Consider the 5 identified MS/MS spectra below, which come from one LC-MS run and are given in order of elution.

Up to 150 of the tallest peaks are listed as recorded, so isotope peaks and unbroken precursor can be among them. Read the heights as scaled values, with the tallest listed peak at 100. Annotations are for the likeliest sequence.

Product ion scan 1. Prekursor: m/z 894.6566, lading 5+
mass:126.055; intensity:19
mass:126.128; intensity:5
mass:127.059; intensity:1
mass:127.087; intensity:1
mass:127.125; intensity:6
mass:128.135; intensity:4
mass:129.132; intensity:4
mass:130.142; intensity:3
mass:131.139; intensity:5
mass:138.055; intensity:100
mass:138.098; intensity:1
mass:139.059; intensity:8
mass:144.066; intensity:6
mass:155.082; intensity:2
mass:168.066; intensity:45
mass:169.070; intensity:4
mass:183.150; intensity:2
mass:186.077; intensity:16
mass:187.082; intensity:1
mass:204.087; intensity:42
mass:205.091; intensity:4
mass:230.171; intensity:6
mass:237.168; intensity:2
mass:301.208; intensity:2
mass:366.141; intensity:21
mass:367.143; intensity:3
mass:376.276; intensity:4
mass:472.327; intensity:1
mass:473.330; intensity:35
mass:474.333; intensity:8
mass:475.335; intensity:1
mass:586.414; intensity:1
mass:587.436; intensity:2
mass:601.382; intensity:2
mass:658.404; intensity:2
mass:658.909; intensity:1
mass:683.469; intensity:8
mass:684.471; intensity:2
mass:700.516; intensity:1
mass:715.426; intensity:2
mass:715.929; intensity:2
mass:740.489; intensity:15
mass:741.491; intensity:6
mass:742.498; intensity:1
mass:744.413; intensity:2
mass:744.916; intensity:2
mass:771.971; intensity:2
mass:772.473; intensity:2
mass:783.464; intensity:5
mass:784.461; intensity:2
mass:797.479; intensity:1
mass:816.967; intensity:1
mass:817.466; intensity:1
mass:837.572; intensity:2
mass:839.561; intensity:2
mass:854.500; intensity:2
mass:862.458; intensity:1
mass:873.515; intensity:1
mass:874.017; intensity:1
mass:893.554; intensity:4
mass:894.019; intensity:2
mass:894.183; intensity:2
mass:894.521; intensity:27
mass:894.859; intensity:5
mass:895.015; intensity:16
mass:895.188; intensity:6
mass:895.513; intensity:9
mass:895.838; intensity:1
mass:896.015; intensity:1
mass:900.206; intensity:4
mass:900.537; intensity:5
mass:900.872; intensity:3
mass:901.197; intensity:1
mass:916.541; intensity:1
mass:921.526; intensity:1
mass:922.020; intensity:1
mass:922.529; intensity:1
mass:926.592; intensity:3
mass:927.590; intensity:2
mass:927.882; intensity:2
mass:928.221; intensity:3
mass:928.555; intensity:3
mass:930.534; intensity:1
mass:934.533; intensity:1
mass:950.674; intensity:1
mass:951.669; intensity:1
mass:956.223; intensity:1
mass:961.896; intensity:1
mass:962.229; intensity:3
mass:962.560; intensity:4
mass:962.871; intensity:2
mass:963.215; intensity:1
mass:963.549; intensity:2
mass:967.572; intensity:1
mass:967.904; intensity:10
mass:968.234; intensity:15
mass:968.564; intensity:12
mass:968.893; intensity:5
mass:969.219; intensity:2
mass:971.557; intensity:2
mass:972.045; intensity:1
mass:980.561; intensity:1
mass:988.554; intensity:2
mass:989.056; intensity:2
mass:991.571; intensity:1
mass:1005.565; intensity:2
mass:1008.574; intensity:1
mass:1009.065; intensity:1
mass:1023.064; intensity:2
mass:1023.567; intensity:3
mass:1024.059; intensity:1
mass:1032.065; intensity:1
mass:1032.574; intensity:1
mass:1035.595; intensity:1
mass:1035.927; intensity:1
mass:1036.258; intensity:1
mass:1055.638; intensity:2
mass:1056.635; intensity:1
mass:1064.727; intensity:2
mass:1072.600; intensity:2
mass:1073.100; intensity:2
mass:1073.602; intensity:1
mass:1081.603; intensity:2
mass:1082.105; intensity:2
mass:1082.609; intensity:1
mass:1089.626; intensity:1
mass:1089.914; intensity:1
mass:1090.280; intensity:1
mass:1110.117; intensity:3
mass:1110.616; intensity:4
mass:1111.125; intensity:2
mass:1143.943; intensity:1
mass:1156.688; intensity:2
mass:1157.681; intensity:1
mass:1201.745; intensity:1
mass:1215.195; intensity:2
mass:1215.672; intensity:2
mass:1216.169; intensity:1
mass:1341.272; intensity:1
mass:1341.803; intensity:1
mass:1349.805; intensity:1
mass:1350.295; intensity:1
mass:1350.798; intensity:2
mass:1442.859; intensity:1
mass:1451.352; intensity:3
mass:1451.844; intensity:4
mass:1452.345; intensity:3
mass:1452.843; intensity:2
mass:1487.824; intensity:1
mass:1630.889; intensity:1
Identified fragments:
mz,ion
126.128,reporter
127.087,internal-GP-CO
127.125,reporter
128.135,reporter
129.132,reporter
130.142,reporter
131.139,reporter
138.055,oxonium HexNAc fragment
139.059,oxonium HexNAc fragment isotope
144.066,oxonium HexNAc fragment
155.082,internal-GP
168.066,oxonium HexNAc-2H2O
169.070,oxonium HexNAc-2H2O isotope
186.077,oxonium HexNAc-H2O
187.082,oxonium HexNAc-H2O isotope
204.087,oxonium HexNAc
205.091,oxonium HexNAc isotope
230.171,intact tag
237.168,y2 2+
366.141,oxonium HexHexNAc
367.143,oxonium HexHexNAc isotope
376.276,y1
473.330,y2
474.333,y2 isotope
475.335,y2 2nd isotope
586.414,y3
587.436,b1
601.382,b6 2+
658.404,b7 2+
658.909,b7 2+ isotope
683.469,y4
684.471,y4 isotope
700.516,b2
715.426,b8 2+
715.929,b8 2+ isotope
740.489,y5
741.491,y5 isotope
742.498,y5 2nd isotope
771.971,b9 2+
772.473,b9 2+ isotope
837.572,b3
839.561,y6
900.206,Y0 3+
900.537,Y0 3+ isotope
900.872,Y0 3+ 2nd isotope
921.526,b12-H2O 2+
922.020,b12-H2O 2+ isotope
922.529,b12-H2O 2+ 2nd isotope
926.592,y7
927.590,y7 isotope
930.534,b12 2+
967.904,Y1 3+
968.234,Y1 3+ isotope
968.564,Y1 3+ 2nd isotope
968.893,Y1 3+ 3rd isotope
971.557,b13-NH3 2+
1008.574,b14 2+
1035.595,Y2 3+
1035.927,Y2 3+ isotope
1036.258,Y2 3+ 2nd isotope
1055.638,y8
1056.635,y8 isotope
1089.626,Y3 3+
1156.688,y9
1201.745,b6
1349.805,Y0 2+
1451.352,Y1 2+
1451.844,Y1 2+ isotope
1452.345,Y1 2+ 2nd isotope
1452.843,Y1 2+ 3rd isotope
Candidate: (+229.16)-K(+229.16)LHINHNNLTESVGPLPK(+229.16) plus an N-glycan near 1769 Da; its composition is open, taking the precursor as the M+2 isotope peak (90%)

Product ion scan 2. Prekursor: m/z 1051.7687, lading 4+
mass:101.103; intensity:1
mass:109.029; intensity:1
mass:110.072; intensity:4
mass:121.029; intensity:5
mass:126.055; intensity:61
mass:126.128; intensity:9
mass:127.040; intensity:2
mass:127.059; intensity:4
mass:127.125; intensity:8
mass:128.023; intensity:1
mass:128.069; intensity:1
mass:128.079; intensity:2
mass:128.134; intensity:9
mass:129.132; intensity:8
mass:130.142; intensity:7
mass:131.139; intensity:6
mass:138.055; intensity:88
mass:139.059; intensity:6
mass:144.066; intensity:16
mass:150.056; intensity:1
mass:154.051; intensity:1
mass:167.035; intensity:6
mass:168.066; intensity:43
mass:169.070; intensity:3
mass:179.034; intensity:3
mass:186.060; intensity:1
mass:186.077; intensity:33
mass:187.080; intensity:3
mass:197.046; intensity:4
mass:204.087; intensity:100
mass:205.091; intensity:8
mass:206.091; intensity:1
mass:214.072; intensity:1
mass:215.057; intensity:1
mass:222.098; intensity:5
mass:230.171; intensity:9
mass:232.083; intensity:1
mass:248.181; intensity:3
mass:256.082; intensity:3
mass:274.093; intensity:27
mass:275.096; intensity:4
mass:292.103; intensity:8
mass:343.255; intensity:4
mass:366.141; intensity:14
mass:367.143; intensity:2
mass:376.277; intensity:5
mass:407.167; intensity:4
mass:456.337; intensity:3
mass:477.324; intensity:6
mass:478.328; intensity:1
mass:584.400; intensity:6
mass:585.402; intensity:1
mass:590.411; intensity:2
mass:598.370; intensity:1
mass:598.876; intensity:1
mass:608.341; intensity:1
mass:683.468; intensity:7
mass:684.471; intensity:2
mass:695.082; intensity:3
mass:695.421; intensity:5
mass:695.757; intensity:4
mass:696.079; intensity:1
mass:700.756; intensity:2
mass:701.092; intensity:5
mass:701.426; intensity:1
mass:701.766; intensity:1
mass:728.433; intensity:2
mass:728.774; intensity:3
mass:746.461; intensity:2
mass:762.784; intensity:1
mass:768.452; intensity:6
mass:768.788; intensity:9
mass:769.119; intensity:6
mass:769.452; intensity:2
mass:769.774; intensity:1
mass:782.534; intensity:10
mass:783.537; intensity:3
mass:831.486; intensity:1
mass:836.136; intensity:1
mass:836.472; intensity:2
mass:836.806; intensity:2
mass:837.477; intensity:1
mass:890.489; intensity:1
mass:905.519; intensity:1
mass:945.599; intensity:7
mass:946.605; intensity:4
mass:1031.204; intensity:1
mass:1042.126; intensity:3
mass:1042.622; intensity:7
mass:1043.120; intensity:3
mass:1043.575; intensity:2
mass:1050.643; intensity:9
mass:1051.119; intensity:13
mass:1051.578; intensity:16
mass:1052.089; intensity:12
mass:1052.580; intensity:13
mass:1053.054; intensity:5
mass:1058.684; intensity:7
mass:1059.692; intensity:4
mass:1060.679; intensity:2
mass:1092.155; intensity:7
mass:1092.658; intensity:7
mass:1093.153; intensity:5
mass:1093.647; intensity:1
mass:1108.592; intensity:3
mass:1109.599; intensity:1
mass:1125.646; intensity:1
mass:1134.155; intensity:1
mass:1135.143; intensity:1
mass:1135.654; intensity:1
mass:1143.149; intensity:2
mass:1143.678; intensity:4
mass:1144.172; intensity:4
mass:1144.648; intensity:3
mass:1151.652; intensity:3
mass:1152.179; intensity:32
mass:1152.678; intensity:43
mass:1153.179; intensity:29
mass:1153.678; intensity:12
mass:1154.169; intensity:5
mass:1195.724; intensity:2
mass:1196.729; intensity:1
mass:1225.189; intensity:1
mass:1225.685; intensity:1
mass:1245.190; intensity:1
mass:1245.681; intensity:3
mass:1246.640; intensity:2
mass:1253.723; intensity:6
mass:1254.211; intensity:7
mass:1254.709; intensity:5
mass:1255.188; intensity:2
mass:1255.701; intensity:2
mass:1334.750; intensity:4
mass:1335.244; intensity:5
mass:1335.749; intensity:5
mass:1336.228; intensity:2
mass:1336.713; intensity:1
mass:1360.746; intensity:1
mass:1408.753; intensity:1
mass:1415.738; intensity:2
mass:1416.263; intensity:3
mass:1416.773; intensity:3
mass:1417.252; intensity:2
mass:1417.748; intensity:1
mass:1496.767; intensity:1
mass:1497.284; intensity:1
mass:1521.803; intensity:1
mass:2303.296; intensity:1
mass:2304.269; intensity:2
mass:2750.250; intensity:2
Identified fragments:
mz,ion
110.072,Imm-H
126.128,reporter
127.125,reporter
128.134,reporter
129.132,reporter
130.142,reporter
131.139,reporter
138.055,oxonium HexNAc fragment
139.059,oxonium HexNAc fragment isotope
144.066,oxonium HexNAc fragment
168.066,oxonium HexNAc-2H2O
169.070,oxonium HexNAc-2H2O isotope
186.077,oxonium HexNAc-H2O
187.080,oxonium HexNAc-H2O isotope
204.087,oxonium HexNAc
205.091,oxonium HexNAc isotope
230.171,intact tag
343.255,b1
366.141,oxonium HexHexNAc
367.143,oxonium HexHexNAc isotope
376.277,y1
456.337,b2
477.324,y2
478.328,y2 isotope
584.400,b3
585.402,b3 isotope
590.411,y3
683.468,b4
684.471,b4 isotope
700.756,Y0 3+
768.452,Y1 3+
768.788,Y1 3+ isotope
769.119,Y1 3+ 2nd isotope
769.452,Y1 3+ 3rd isotope
782.534,b5
783.537,b5 isotope
945.599,b6
946.605,b6 isotope
1058.684,b7
1059.692,b7 isotope
1152.179,Y1 2+
1152.678,Y1 2+ isotope
1153.179,Y1 2+ 2nd isotope
1153.678,Y1 2+ 3rd isotope
1253.723,Y2 2+
1334.750,Y3 2+
1335.244,Y3 2+ isotope
1335.749,Y3 2+ 2nd isotope
Candidate: (+229.16)-LLQVVYLHSNNITK(+229.16) plus an N-glycan near 2102 Da; its composition is open, taking the precursor as the M+2 isotope peak (90%)

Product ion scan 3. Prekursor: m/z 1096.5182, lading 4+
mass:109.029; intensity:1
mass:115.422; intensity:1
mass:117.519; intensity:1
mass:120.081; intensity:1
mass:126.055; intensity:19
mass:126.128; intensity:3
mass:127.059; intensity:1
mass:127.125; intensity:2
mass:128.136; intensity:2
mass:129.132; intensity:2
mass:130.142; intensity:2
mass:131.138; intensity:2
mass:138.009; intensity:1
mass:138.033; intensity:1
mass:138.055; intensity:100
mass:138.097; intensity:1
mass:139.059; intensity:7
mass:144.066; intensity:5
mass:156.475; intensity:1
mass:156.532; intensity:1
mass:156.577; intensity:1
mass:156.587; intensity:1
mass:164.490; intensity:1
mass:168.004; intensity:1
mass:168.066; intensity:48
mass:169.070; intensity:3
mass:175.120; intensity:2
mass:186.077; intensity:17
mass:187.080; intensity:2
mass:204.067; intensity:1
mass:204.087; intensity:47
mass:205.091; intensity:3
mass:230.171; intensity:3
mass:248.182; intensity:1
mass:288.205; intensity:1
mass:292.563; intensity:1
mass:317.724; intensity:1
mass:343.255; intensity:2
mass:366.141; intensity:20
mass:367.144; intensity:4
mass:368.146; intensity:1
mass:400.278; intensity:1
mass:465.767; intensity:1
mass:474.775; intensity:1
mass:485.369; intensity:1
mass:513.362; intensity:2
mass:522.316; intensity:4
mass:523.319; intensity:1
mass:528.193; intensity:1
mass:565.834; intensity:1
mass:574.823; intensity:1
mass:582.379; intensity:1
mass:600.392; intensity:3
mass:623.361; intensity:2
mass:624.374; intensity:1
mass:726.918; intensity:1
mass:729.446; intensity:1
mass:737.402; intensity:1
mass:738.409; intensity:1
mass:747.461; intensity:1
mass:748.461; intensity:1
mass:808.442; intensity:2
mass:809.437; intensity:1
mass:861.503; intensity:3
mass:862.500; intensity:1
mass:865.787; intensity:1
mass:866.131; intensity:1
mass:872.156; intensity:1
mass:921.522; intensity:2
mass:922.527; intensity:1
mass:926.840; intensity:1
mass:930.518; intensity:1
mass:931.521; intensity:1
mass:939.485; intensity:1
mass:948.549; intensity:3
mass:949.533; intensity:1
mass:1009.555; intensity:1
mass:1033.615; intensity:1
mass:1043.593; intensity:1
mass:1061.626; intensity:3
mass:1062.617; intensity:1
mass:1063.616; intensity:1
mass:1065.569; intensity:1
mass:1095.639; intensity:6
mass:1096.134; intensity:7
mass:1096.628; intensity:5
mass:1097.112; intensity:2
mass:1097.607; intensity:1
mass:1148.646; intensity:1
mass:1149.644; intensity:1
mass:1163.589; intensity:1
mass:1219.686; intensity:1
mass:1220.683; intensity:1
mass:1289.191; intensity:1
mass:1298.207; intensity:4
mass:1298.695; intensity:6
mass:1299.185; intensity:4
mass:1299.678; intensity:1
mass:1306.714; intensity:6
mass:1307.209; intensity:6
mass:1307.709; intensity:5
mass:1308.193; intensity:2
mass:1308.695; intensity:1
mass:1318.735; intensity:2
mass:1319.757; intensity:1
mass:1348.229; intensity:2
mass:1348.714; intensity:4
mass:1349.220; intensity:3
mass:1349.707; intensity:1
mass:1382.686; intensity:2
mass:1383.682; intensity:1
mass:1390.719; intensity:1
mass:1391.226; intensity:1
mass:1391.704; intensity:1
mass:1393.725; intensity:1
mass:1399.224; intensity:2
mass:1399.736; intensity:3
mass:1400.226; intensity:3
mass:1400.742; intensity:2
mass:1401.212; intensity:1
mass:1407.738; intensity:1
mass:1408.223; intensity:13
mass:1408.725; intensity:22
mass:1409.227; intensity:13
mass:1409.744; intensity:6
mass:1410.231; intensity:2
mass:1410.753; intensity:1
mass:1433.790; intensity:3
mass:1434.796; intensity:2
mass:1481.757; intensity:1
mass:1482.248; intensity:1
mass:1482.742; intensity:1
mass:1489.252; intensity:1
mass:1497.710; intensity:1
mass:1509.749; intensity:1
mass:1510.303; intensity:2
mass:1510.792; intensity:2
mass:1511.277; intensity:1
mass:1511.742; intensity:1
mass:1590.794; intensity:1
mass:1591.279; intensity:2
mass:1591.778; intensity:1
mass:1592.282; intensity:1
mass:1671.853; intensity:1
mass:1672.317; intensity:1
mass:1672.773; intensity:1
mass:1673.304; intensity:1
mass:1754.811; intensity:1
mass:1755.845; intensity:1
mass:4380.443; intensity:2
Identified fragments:
mz,ion
126.128,reporter
127.125,reporter
128.136,reporter
129.132,reporter
130.142,reporter
131.138,reporter
138.055,oxonium HexNAc fragment
139.059,oxonium HexNAc fragment isotope
144.066,oxonium HexNAc fragment
168.066,oxonium HexNAc-2H2O
169.070,oxonium HexNAc-2H2O isotope
175.120,y1
186.077,oxonium HexNAc-H2O
187.080,oxonium HexNAc-H2O isotope
204.087,oxonium HexNAc
205.091,oxonium HexNAc isotope
230.171,intact tag
343.255,b1
366.141,oxonium HexHexNAc
367.144,oxonium HexHexNAc isotope
368.146,oxonium HexHexNAc 2nd isotope
400.278,b2
513.362,b3
522.316,y4
523.319,y4 isotope
528.193,oxonium Hex2HexNAc
600.392,b4
623.361,y5
737.402,y6
738.409,y6 isotope
747.461,b5
748.461,b5 isotope
808.442,y7
861.503,b6
862.500,b6 isotope
921.522,y8
922.527,y8 isotope
930.518,b7-H2O
931.521,b7-H2O isotope
948.549,b7
1061.626,b8
1065.569,y10
1148.646,b9
1149.644,b9 isotope
1306.714,Y0 2+
1307.209,Y0 2+ isotope
1307.709,Y0 2+ 2nd isotope
1318.735,b11
1408.223,Y1 2+
1408.725,Y1 2+ isotope
1409.227,Y1 2+ 2nd isotope
1433.790,b12
1434.796,b12 isotope
1590.794,Y3 2+
Candidate: (+229.16)-LGLSFNSISAVDNGSLANTPHLR, glycosylated (about 1769 Da of glycan, composition uncertain), taking the precursor as the M+2 isotope peak (90%)

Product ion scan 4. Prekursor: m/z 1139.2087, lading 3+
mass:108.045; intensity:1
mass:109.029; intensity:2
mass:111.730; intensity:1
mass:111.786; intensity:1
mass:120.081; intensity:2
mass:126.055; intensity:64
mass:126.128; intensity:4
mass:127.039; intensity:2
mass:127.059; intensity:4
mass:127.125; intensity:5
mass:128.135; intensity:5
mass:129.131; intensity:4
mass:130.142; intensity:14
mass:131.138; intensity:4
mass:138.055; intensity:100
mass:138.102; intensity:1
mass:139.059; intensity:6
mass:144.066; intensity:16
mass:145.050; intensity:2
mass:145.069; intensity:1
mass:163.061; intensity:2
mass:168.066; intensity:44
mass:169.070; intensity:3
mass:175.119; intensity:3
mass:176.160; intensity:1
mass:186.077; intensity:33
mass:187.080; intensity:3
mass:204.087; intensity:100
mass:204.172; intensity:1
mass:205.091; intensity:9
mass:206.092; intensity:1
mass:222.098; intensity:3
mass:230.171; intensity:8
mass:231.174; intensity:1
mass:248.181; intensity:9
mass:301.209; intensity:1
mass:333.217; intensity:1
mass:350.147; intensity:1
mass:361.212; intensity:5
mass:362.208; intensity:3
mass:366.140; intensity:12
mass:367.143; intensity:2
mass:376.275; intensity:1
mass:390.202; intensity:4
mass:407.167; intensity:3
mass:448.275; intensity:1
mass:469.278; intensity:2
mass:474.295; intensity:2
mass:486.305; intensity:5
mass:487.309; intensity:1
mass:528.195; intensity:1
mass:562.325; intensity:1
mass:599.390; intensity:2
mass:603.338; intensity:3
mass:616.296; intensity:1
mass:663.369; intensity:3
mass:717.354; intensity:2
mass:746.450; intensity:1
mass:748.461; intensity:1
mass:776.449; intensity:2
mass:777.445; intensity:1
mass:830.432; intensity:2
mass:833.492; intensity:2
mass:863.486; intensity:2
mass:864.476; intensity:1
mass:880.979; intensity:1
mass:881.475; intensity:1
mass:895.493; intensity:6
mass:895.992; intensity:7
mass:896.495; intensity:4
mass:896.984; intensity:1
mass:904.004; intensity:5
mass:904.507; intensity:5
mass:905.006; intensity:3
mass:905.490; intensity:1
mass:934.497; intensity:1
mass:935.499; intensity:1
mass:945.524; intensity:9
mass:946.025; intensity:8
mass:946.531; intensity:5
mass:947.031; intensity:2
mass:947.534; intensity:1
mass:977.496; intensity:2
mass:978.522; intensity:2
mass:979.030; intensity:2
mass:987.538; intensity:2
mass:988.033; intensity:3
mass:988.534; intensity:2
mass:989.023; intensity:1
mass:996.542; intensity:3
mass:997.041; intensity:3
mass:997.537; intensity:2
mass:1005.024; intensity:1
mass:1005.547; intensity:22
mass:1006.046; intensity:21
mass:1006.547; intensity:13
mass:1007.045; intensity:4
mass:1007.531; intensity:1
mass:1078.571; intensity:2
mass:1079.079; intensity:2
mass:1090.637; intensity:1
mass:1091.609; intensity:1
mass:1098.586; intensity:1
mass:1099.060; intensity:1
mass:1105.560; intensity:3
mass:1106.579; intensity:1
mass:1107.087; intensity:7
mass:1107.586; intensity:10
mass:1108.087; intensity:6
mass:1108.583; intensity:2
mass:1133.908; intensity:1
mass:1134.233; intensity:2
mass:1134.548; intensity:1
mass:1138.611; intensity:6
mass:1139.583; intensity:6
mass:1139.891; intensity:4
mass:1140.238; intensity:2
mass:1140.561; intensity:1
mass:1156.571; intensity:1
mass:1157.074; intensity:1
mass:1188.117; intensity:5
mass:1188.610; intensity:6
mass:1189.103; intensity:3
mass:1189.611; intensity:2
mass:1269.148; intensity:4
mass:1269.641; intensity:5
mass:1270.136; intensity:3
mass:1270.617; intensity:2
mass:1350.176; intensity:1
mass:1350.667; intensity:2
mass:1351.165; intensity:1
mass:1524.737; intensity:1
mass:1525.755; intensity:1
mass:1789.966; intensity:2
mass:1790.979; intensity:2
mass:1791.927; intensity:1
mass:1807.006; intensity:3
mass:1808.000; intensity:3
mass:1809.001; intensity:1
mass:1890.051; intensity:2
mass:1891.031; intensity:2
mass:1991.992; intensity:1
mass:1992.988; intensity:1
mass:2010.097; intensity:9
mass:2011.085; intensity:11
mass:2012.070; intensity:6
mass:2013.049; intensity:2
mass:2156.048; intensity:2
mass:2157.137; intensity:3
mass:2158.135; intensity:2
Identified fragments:
mz,ion
120.081,Imm-F
126.128,reporter
127.125,reporter
128.135,reporter
129.131,reporter
130.142,reporter
131.138,reporter
138.055,oxonium HexNAc fragment
139.059,oxonium HexNAc fragment isotope
144.066,oxonium HexNAc fragment
145.069,oxonium HexNAc fragment isotope
168.066,oxonium HexNAc-2H2O
169.070,oxonium HexNAc-2H2O isotope
175.119,y1
186.077,oxonium HexNAc-H2O
187.080,oxonium HexNAc-H2O isotope
204.087,oxonium HexNAc
205.091,oxonium HexNAc isotope
206.092,oxonium HexNAc 2nd isotope
230.171,intact tag
231.174,intact tag isotope
333.217,a1
361.212,b1
366.140,oxonium HexHexNAc
367.143,oxonium HexHexNAc isotope
469.278,y4-NH3
474.295,b2
486.305,y4
487.309,y4 isotope
528.195,oxonium Hex2HexNAc
599.390,y5
603.338,b3
833.492,y7
904.004,Y0 2+
904.507,Y0 2+ isotope
905.006,Y0 2+ 2nd isotope
1005.547,Y1 2+
1006.046,Y1 2+ isotope
1006.547,Y1 2+ 2nd isotope
1007.045,Y1 2+ 3rd isotope
1078.571,Y1+Fuc 2+
1079.079,Y1+Fuc 2+ isotope
1090.637,y10
1107.087,Y2 2+
1107.586,Y2 2+ isotope
1108.087,Y2 2+ 2nd isotope
1108.583,Y2 2+ 3rd isotope
1188.117,Y3 2+
1188.610,Y3 2+ isotope
1189.103,Y3 2+ 2nd isotope
1189.611,Y3 2+ 3rd isotope
1269.148,Y4 2+
1269.641,Y4 2+ isotope
1270.136,Y4 2+ 2nd isotope
1350.176,Y5 2+
1350.667,Y5 2+ isotope
1351.165,Y5 2+ 2nd isotope
1807.006,Y0
1808.000,Y0 isotope
1809.001,Y0 2nd isotope
2010.097,Y1
2011.085,Y1 isotope
Candidate: (+229.16)-MIEN(+1606.59)GSLSFLPTLR as its M+2 isotope (90%)
PTMs: a TMT 6/10/11-plex tag on the N-terminus and an N-glycan of composition HexNAc4Hex4Fuc1 on N4
Molecular formula: C140[13C]4H238N23[15N]O67S
Monoisotopic mass: 3412.5779 Da
Source protein: Biglycan (BGN, P21810)
Position in protein: 267-280
Residues the ladder does not order: G5-L7, S8-F9, P11-L13

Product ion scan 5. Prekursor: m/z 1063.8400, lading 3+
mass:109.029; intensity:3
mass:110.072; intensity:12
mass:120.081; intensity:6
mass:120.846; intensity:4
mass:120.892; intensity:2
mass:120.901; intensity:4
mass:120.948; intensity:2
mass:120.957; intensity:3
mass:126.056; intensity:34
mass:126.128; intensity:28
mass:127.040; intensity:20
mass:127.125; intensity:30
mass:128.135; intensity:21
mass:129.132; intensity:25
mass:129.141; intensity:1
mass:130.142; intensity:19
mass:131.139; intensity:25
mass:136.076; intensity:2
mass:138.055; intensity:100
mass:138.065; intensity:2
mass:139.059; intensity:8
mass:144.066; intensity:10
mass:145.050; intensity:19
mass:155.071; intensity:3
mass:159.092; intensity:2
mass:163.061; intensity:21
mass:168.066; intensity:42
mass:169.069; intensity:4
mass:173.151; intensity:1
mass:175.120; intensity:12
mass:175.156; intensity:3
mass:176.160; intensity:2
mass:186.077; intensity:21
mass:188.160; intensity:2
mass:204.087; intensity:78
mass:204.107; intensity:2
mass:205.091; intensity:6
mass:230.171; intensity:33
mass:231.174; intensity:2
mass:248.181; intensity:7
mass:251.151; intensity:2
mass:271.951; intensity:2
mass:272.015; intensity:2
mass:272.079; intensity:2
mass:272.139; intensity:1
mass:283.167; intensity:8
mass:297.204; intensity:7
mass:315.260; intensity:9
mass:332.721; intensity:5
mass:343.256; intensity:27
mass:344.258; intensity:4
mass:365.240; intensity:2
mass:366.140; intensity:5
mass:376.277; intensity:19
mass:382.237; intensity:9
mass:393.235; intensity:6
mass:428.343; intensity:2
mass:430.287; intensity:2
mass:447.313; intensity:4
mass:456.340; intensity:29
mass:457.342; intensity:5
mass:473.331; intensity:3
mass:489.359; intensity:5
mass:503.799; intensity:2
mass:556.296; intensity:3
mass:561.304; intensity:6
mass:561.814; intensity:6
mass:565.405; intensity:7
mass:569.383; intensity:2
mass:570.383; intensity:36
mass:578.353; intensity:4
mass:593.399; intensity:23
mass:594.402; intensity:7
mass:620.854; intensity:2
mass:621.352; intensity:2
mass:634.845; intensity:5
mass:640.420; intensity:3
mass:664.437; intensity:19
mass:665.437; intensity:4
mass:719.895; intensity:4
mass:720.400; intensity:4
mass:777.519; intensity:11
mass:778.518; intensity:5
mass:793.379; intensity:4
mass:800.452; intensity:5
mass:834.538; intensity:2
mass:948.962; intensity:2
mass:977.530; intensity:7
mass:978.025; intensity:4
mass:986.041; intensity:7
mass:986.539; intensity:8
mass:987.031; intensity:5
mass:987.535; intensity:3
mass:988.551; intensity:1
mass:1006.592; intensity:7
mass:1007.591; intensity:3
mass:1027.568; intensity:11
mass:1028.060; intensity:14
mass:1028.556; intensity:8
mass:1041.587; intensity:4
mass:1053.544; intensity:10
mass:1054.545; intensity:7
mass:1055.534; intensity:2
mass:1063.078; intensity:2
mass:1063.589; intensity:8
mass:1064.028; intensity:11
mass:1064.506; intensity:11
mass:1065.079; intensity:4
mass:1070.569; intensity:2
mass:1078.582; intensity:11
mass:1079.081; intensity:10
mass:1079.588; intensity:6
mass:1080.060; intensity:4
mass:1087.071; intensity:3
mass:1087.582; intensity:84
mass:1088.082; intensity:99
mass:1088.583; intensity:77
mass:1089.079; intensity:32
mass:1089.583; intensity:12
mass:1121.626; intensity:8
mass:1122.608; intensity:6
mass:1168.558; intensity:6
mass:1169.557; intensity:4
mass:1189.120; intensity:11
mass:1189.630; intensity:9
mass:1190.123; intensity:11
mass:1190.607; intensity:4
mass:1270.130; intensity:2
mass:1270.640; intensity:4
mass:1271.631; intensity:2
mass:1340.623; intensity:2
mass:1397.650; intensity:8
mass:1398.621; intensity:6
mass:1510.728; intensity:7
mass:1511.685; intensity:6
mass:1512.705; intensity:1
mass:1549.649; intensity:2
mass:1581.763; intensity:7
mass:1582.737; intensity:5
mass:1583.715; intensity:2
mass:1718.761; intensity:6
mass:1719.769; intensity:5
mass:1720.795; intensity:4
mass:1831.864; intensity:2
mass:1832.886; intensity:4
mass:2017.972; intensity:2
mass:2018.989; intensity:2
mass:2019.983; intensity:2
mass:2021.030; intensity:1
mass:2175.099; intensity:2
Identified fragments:
mz,ion
110.072,Imm-H
120.081,Imm-F
126.128,reporter
127.125,reporter
128.135,reporter
129.132,reporter
129.141,reporter
130.142,reporter
131.139,reporter
138.055,oxonium HexNAc fragment
139.059,oxonium HexNAc fragment isotope
144.066,oxonium HexNAc fragment
168.066,oxonium HexNAc-2H2O
169.069,oxonium HexNAc-2H2O isotope
175.120,y1
186.077,oxonium HexNAc-H2O
204.087,oxonium HexNAc
205.091,oxonium HexNAc isotope
230.171,intact tag
231.174,intact tag isotope
251.151,internal-LH
297.204,b3 2+
315.260,a1
332.721,b4 2+
343.256,b1
344.258,b1 isotope
366.140,oxonium HexHexNAc
428.343,a2
456.340,b2
457.342,b2 isotope
503.799,b8 2+
561.304,b9 2+
565.405,a3
593.399,b3
594.402,b3 isotope
634.845,b10 2+
664.437,b4
665.437,b4 isotope
719.895,b12 2+
720.400,b12 2+ isotope
777.519,b5
778.518,b5 isotope
834.538,b6
986.041,Y0 2+
986.539,Y0 2+ isotope
1006.592,b8
1007.591,b8 isotope
1087.582,Y1 2+
1088.082,Y1 2+ isotope
1088.583,Y1 2+ 2nd isotope
1089.079,Y1 2+ 3rd isotope
1121.626,b9
1189.120,Y2 2+
1189.630,Y2 2+ isotope
1190.123,Y2 2+ 2nd isotope
1270.130,Y3 2+
1270.640,Y3 2+ isotope
Candidate: (+229.16)-LLHALGGDDFLGMLN(+1216.42)R as its M+2 isotope (90%)
PTMs: a TMT 6/10/11-plex tag on the N-terminus and an N-glycan of composition HexNAc2Hex5 on N15
Molecular formula: C131[13C]4H220N25[15N]O59S
Monoisotopic mass: 3186.4839 Da
Source protein: Prenylcysteine oxidase 1 (PCYOX1, Q9UHG3)
Position in protein: 182-197
Residues the ladder does not order: G7-D8, L11-G12, M13-N15

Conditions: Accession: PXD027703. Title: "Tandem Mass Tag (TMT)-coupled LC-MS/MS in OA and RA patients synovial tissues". Organism of origin: Homo sapiens. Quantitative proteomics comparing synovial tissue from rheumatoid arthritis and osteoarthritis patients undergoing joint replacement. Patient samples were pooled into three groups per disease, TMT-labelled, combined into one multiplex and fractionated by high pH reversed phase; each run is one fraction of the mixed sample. The digesting enzyme was trypsin. Fragment spectra were generated by HCD and measured on Q Exactive.